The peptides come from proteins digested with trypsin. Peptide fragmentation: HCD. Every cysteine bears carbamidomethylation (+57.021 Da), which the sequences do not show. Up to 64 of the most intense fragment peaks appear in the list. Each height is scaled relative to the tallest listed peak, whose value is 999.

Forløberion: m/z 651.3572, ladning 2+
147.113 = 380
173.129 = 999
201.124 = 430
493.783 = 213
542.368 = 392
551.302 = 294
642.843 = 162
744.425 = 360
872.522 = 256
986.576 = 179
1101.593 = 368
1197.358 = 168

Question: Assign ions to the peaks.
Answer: 147.113 y1, 542.368 y5, 744.425 y7, 872.522 y8, 986.576 y9, 493.783 y9++, 1101.593 y10, 551.302 y10++, 201.124 b2, 173.129 a2, 642.843 p-NH3++

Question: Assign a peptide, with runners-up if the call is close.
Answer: SLDNKSDGPLKK
Conf.: 99%
Also possible: -

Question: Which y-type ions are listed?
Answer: y1, y5, y7, y8, y9 and y10.

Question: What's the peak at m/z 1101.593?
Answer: The ion at m/z 1101.593 is y10, corresponding to the last 10 residues (DNKSDGPLKK), charge 1+.